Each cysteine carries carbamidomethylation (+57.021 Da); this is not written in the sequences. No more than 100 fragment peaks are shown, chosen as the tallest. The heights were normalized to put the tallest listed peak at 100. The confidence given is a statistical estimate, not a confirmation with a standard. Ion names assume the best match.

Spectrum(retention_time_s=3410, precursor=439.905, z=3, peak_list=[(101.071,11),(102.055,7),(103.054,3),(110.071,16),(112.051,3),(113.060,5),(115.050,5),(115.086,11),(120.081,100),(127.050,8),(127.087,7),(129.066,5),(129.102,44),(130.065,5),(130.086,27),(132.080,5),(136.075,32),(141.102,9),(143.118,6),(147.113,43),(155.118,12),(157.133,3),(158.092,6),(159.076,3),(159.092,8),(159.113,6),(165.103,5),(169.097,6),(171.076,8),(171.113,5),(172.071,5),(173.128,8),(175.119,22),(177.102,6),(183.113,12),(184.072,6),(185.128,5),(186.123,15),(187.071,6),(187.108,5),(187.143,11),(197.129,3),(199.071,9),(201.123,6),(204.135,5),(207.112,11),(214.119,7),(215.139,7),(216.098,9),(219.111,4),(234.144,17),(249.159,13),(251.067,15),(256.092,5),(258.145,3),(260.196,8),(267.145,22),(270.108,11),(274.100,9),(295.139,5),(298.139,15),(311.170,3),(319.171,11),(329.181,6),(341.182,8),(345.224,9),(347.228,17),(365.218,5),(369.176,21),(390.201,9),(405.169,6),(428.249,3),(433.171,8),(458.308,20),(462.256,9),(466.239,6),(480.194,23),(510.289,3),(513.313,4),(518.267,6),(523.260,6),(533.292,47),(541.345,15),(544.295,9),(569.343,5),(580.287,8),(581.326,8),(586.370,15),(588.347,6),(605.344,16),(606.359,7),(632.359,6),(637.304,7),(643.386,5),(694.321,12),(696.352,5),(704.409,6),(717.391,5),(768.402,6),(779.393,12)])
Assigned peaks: y1 = 147.113; y2 = 260.196; y3 = 347.228; y4 = 462.256; y5 = 533.292; y6 = 632.359; b2 = 215.139; b3 = 329.181; b4 = 428.249; y1-H2O = 129.102; y1-NH3 = 130.086; y5-H2O++ = 258.145; b2-H2O = 197.129; b3-H2O = 311.170; a2 = 187.143; ADS-H2O internal = 256.092; ADS internal = 274.100
Sequence: LTNVGNSVADSIK
Confidence in the match: 0.99
Elemental formula: C55H96N16O21
Bonds covered: 9 of 12
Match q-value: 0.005
Taxon: Chlorella vulgaris
Measured neutral mass: 1316.693 Da
Order not shown by the fragments: L1-T2, G5-S7

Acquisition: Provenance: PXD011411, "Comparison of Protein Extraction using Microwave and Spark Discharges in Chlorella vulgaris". Sample origin: Chlorella vulgaris. The proteins underwent trypsin digestion. Fragment spectra were generated by HCD and measured on Q Exactive.